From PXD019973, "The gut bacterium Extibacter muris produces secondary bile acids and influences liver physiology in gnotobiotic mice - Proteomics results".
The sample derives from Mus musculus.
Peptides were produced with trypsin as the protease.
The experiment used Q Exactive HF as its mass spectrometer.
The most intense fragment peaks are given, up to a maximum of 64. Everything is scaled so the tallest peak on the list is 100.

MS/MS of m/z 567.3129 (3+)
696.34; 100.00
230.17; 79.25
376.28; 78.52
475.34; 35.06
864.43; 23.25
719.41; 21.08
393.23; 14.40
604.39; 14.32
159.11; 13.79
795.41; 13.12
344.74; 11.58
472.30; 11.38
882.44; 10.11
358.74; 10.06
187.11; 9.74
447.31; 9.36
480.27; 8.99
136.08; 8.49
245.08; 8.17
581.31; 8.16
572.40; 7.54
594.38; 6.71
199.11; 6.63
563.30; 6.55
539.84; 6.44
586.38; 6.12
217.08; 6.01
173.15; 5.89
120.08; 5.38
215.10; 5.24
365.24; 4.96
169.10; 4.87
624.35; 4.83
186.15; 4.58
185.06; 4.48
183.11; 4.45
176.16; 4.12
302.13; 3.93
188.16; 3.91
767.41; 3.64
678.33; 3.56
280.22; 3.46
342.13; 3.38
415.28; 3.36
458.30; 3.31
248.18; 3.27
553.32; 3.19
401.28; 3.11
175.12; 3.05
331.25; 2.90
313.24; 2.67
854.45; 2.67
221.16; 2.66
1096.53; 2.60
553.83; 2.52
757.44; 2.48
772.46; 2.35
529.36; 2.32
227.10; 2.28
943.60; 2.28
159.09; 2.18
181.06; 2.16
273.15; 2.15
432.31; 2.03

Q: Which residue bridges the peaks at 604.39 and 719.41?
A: Here the gap is 115.02, a match for aspartate (D) with its residue mass of 115.03.

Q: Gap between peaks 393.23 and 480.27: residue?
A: Taking the difference yields 87.04, in agreement with serine (S), residue mass 87.03.

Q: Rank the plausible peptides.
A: [+229.1629]-YSTDVSVDEVK[+229.1629]
Estimated probability: 99%
Alternatives: none

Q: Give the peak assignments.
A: 136.08 = immonium Y; 159.11 = int(VS-CO); 169.10 = int(VS-H2O); 187.11 = int(VS); 215.10 = int(DV); 217.08 = int(TD); 230.17 = intact tag; 245.08 = int(DE); 302.13 = int(DVS); 365.24 = a1; 376.28 = y1; 393.23 = b1; 475.34 = y2; 480.27 = b2; 553.32 = a3; 563.30 = b3-H2O; 581.31 = b3; 586.38 = y3-H2O; 604.39 = y3; 678.33 = b4-H2O; 696.34 = b4; 719.41 = y4; 767.41 = a5; 795.41 = b5; 854.45 = a6; 864.43 = b6-H2O; 882.44 = b6; 1096.53 = b8

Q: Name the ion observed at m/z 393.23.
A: The peak at m/z 393.23 belongs to b1, i.e. the first residue (Y), charge 1+.

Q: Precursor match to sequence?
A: Theoretical m/z = 567.3100, thus error = +5.1 ppm.